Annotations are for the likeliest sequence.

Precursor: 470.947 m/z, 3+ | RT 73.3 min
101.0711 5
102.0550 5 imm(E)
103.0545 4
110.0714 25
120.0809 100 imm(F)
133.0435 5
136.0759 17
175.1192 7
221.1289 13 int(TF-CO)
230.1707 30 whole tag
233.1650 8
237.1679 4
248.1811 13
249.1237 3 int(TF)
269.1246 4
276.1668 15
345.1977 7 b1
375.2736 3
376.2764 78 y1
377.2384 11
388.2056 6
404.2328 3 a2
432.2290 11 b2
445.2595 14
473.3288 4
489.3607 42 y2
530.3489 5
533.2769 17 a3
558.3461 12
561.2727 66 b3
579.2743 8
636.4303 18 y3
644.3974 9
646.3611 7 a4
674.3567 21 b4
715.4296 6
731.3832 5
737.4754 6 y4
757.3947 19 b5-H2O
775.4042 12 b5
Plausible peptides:
#1 (+229.16)-DSEITFIK(+229.16) [secure]
Molecular formula: C59[13C]8H109N11[15N]2O19
Bond coverage: 7 of 7

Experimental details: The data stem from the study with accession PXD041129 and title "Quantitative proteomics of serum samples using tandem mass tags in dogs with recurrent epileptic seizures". Organism: Canis lupus. The sample: material: serum. Protein digestion was performed with trypsin. Acquisition was done on Q Exactive.